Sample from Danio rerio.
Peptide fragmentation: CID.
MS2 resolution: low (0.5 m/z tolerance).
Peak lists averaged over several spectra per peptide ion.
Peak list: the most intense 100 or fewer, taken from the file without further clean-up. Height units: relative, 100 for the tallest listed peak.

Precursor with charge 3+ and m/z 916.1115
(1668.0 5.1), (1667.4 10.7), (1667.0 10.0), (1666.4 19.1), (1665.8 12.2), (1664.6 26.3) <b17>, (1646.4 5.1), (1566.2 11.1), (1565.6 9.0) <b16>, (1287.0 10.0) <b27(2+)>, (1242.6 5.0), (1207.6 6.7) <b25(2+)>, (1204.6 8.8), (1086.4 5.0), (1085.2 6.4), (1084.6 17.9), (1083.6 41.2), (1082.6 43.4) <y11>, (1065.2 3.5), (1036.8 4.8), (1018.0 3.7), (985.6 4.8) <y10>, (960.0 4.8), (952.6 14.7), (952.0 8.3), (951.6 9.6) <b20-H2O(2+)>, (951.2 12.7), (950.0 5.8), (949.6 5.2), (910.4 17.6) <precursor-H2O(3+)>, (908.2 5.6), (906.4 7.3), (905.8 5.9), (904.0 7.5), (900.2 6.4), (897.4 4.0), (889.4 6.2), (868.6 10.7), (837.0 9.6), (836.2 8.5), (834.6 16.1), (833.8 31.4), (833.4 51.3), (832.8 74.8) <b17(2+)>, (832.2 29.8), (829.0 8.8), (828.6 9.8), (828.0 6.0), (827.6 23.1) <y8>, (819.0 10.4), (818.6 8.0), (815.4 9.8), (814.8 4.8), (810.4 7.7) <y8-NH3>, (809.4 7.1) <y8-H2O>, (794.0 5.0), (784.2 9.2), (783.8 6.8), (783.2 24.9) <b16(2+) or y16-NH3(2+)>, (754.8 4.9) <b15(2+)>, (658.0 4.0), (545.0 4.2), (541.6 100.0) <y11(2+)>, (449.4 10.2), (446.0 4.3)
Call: MSSGVTTGEVESDVEGVPSAPGQVIASR
Estimated confidence: probable
Modified residues: none
Molecular formula: C113H188N32O45S